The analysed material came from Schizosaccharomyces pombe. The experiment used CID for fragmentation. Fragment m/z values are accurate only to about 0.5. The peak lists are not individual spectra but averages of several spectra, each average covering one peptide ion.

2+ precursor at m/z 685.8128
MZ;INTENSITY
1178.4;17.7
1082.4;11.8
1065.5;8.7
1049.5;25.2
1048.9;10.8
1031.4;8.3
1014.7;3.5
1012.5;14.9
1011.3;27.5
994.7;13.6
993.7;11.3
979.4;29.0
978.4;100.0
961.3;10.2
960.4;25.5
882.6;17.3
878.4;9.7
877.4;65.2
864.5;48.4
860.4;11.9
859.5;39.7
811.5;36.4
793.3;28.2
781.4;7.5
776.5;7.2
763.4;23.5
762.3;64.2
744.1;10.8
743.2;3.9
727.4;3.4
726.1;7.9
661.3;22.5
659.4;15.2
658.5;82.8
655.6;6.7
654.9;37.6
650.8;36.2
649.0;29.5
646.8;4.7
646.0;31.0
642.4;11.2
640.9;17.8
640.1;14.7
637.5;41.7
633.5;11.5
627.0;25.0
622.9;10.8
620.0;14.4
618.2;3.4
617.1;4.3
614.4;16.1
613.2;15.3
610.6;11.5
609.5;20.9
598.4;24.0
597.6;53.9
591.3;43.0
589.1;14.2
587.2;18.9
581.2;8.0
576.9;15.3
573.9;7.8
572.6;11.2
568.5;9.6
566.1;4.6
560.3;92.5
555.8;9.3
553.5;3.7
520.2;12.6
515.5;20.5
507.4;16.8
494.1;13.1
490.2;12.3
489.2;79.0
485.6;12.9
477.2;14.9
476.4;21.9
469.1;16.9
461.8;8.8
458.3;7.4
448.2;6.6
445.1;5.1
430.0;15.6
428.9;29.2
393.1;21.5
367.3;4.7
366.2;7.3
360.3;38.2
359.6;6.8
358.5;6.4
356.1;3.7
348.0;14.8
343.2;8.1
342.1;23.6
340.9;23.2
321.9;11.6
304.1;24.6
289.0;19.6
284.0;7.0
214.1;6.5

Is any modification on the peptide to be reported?
None.

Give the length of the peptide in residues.
Peptide length = 13 residues.

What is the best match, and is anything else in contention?
GTYATDTTAEANR
Reliability: 0.99

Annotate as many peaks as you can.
{"y9": 978.4, "y5": 560.3, "y4": 489.2, "y8": 877.4, "y7": 762.3, "b6-H2O": 591.3, "y3": 360.3, "y9 13C": 979.4, "b8-H2O": 793.3, "y9-H2O": 960.4, "y10": 1049.5, "b3-H2O": 304.1, "y7 13C": 763.4, "y6": 661.3, "b4": 393.1, "b12-H2O": 1178.4, "b5": 494.1, "y4 13C": 490.2, "b11": 1082.4, "y9-H2O 13C": 961.3, "y8 13C": 878.4}

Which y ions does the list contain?
y3, y4, y5, y6, y7, y8, y9 and y10.

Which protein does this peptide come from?
Uncharacterized protein C23H3.15c (SPAC23H3.15c, P78890), residues 249 to 261.